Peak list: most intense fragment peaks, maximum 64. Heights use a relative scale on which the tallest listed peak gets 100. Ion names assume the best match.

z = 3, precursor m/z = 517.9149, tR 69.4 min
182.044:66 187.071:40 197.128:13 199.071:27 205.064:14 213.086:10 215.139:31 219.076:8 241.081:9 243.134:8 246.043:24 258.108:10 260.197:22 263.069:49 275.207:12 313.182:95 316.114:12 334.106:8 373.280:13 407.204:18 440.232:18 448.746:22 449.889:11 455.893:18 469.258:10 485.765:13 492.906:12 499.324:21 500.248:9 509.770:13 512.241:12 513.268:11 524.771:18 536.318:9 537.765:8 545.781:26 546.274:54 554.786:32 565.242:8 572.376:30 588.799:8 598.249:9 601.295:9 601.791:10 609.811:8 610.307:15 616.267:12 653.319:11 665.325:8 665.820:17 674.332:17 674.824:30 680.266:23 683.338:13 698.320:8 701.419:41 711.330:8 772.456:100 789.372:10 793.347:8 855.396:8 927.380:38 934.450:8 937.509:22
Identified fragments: y4++ (313.182); y6++ +RD (448.746); y8++ +PD (554.786); y10++ +EQ (683.338); y10+++ (455.893); b2 +GE (187.071); b3 +E (316.114); b8 (927.380); y6-NH3++ (440.232); y8-H2O++ (545.781); y8-NH3++ (546.274); y9-H2O++ (609.811); y9-NH3++ (610.307); y10-H2O++ (674.332); y10-NH3++ (674.824); precursor-NH3+++ (512.241)
Match: GEEQPDRDFFRR, probability 90%
Modified residues: none | Elemental formula: C66H98N22O22 | Error: +0.2 ppm | Intensity explained: 35% | Bonds covered: 5 of 11
Another precursor seems to contribute: DM[+15.9949]AEAQLLK, charge 2, m/z 517.76; its peaks: y2 (260.197); b2 (263.069); b3 (334.106); y3 (373.280); y5 (572.376); y6 (701.419); y7 (772.456)

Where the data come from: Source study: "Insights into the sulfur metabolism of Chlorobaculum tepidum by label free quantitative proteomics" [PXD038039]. Sample: Chlorobaculum tepidum TLS. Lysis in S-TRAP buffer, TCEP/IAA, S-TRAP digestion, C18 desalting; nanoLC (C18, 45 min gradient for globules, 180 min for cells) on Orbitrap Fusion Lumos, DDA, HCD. The digestion used trypsin. Fragmentation type: HCD.